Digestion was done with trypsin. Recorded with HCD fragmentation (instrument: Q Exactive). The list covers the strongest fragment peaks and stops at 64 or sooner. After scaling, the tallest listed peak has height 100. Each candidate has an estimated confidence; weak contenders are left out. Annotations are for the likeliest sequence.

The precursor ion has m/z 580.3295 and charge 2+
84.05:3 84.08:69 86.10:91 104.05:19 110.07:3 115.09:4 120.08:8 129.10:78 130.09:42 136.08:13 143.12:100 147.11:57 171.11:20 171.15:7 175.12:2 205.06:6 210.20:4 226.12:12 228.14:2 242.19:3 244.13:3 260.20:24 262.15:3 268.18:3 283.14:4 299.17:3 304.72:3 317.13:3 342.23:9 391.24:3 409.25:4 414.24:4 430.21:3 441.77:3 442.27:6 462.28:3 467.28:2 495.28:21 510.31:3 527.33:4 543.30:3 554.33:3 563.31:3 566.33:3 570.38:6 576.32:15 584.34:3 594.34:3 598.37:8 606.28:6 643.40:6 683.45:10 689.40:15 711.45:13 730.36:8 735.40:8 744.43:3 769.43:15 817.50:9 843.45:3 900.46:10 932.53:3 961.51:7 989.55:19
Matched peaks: y1 +K = 147.11, y2 +L = 260.20, y3 +M = 391.24, y4 +A = 462.28, y5 +N = 576.32, y6 +I = 689.40, y7 +K = 817.50, y7^2+ = 409.25, y8 +D = 932.53, y9 +G = 989.55, y9^2+ = 495.28, b2 +GI = 171.11, b3 +G = 228.14, b6 +DKI = 584.34, b9 +NAM = 900.46, y1-18 = 129.10, y1-17 = 130.09, y2-18 = 242.19, y10-17^2+ = 543.30, b6-18 = 566.33, a2 = 143.12, internal-DK = 244.13, internal-INA = 299.17, internal-NAM = 317.13, internal-IGDK = 414.24, internal-INAM = 430.21, imm K-17 = 84.08, imm L/I = 86.10, imm M = 104.05
Candidates, best first:
* GIGDKINAMLK	0.99
Elemental formula: C50H90N14O15S; Explained intensity: 76%; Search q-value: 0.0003; Measured neutral mass: 1158.644 Da; Stretches of unproven order: G1-I2